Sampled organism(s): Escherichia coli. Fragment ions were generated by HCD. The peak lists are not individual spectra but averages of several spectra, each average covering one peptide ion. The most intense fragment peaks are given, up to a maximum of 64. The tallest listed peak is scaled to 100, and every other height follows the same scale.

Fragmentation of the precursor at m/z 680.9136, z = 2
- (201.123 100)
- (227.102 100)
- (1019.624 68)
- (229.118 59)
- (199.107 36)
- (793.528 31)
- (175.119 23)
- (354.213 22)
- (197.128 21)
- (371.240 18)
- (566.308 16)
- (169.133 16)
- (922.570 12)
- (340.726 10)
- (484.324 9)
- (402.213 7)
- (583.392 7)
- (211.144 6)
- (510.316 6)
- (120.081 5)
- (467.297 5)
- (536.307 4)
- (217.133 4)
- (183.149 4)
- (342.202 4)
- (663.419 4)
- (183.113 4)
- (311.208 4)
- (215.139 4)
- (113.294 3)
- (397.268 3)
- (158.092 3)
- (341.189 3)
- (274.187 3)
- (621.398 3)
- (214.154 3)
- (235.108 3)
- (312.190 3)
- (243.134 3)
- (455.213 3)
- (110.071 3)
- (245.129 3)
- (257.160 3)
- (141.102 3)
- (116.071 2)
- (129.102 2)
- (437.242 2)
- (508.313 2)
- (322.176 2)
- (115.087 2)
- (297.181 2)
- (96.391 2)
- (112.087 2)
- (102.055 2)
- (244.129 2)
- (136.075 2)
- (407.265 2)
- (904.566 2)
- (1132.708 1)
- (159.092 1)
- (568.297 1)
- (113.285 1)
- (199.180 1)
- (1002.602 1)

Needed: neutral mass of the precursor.
Result 1359.813 Da; calc: (m/z − 1.00728) × 2.

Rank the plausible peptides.
DLLPELPVLPVR
Match probability: 99%

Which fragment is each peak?
- 175.119: y1+
- 274.187: y2+
- 371.240: y3+
- 484.324: y4+
- 583.392: y5+
- 340.726: y6++
- 793.528: y7+
- 397.268: y7++
- 922.570: y8+
- 1019.624: y9+
- 510.316: y9++
- 1132.708: y10+
- 229.118: b2+
- 342.202: b3+
- 568.297: b5+
- 158.092: y1-NH3+
- 257.160: y2-NH3+
- 354.213: y3-NH3+
- 467.297: y4-NH3+
- 663.419: y6-NH3+
- 904.566: y8-H2O+
- 1002.602: y9-NH3+
- 201.123: a2+
- 169.133: internal PV-CO
- 183.149: internal LP-CO
- 197.128: internal PV
- 199.107: internal PE-CO
- 211.144: internal LP
- 215.139: internal EL-CO
- 227.102: internal PE
- 243.134: internal EL
- 407.265: internal PVLP
- 437.242: internal PELP
- 536.307: internal PELPV
- 102.055: Imm-E
- 112.087: Imm-R-NH3

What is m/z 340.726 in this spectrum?
m/z 340.726, ion y6++, the last 6 residues (PVLPVR), charge 2+.

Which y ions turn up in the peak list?
y1, y2, y3, y4, y5, y6, y7, y8, y9 and y10.

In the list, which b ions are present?
b2, b3 and b5.

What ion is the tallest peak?
m/z 201.123 corresponds to a2+, i.e. the first 2 residues (DL), charge 1+, minus CO.